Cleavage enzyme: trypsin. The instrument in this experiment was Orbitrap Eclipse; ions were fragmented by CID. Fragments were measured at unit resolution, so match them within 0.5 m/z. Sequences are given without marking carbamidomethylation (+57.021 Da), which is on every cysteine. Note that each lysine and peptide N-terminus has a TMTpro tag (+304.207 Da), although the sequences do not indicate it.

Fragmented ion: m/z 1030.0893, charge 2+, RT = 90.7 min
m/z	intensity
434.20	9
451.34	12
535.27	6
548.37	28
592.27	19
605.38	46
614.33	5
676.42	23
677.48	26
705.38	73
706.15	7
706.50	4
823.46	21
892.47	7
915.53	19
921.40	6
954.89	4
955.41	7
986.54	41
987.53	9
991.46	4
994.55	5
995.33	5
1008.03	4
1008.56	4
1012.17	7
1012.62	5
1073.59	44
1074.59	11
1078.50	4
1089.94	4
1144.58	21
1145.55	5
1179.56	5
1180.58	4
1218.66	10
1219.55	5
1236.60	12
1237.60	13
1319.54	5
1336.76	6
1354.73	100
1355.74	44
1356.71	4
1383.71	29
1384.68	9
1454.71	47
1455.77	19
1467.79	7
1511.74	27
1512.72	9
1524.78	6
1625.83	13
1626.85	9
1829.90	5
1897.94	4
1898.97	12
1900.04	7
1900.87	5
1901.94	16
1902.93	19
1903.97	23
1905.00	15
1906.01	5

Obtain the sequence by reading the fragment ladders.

The precursor at m/z 1030.0893, charge 2+, has a neutral mass of 2058.164 Da.

The y series goes from the C-terminus, and its starting value is water plus a proton (19.018):
y1 451.34: +432.32 = K(+304.21)
y2 548.37: +97.03 = P
y3 605.38: +57.01 = G
y4 676.42: +71.04 = A
y5 823.46: +147.04 = F
y7 1073.59: +250.13 = a gap that could be H + L/I, or S + Y
y8 1144.58: +70.99 = A
y10 1354.73: +210.15 = a gap that could be L/I + P
y11 1467.79: +113.06 = L/I
y12 1524.78: +56.99 = G
y13 1625.83: +101.05 = T
Gap between the last y ion and the whole peptide (MH+): 433.34 = E with the terminal +304.21

b ions in order from the N-terminus, measured from a proton (1.007):
b1 434.20: +433.19 = E with the terminal +304.21
b2 535.27: +101.07 = T
b3 592.27: +57.00 = G
b4 705.38: +113.11 = L/I
b6 915.53: +210.15 = a gap that could be L/I + P
b(n) 1236.60: +321.07 = residues left unassigned
b(n) 1383.71: +147.11 = F
b(n) 1454.71: +71.00 = A
b(n) 1511.74: +57.03 = G
From the final b ion to the whole peptide (MH+ minus water): 529.42 = a gap that could be K(+304.21) + P

Sequence with mass gaps: ETGL<gap 210.15>A<gap 250.13>FAGPK. L is written for L/I.

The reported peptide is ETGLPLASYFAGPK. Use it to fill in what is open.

PL accounts for the 210.15 gap (calc. 210.137).
SY accounts for the 250.13 gap (calc. 250.095).
The whole peptide comes to 2058.165 Da, against 2058.164 measured.

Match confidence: 99%
Assigned peaks: {"y10": 1354.73, "b4": 705.38, "b11": 1454.71, "y3": 605.38, "y10 M+1": 1355.74, "y7": 1073.59, "y6 or b7": 986.54, "b10": 1383.71, "y2": 548.37, "b12": 1511.74, "a4": 677.48, "y4": 676.42, "y8": 1144.58, "y5": 823.46, "b3": 592.27, "b6": 915.53, "b11 M+1": 1455.77, "y13": 1625.83, "y1": 451.34, "b9": 1236.60, "y7 M+1": 1074.59, "b9-H2O": 1218.66, "b10 M+1": 1384.68, "y13 M+1": 1626.85, "b1": 434.20, "b12 M+1": 1512.72, "y11": 1467.79, "y12": 1524.78, "y10-H2O": 1336.76, "b2": 535.27, "y8 M+1": 1145.55, "b9-H2O M+1": 1219.55}